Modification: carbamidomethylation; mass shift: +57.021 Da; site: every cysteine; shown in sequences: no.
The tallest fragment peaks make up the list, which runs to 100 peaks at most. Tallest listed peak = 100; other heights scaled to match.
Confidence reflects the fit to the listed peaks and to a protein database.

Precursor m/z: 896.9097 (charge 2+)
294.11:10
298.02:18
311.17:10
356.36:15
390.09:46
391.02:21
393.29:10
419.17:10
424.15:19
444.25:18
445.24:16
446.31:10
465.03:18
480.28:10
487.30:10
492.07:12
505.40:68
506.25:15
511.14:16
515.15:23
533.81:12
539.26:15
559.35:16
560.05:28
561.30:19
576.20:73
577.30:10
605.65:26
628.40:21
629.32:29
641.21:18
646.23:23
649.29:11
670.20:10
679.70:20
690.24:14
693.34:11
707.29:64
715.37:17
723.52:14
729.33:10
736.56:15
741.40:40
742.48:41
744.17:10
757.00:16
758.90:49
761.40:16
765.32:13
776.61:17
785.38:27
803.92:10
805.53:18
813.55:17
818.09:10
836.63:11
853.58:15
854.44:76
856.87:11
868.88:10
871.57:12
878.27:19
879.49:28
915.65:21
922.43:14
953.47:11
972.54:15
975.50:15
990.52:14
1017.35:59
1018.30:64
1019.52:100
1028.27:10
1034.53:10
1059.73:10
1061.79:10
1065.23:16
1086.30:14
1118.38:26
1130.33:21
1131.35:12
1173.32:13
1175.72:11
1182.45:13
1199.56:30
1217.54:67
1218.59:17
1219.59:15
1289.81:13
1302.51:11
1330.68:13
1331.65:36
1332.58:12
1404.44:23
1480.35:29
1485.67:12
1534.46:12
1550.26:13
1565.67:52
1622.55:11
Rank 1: QVSFNSIYM(ox)MADSGAR
Estimated confidence: 98%
PTMs: oxidation on M9 | Calculated monoisotopic mass: 1791.7920 Da | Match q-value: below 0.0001 | From protein: DNA-directed RNA polymerase subunit beta' (rpoC, P0A8T8) | Protein positions: 716-731
Annotation: 298.02 -> b3-NH3; 390.09 -> y4; 444.25 -> b4-H2O; 505.40 -> y5; 506.25 -> y5 iso1; 559.35 -> b5-NH3 or y6-NH3; 576.20 -> y6 or b5; 646.23 -> b6-NH3; 690.24 -> y7-NH3; 707.29 -> y7; 854.44 -> y8; 922.43 -> b8-NH3; 1017.35 -> y9; 1086.30 -> b9; 1130.33 -> y10; 1131.35 -> y10 iso1; 1199.56 -> b10-H2O; 1217.54 -> y11; 1218.59 -> y11 iso1; 1331.65 -> y12; 1332.58 -> y12 iso1; 1565.67 -> y14

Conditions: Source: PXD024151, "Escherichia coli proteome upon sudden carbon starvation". The sample material stems from Escherichia coli. Recorded for this sample: material: cells. Protein digestion was performed with trypsin. Recorded with CID fragmentation (instrument: LTQ Orbitrap Elite). MS2 resolution: low (0.5 m/z tolerance).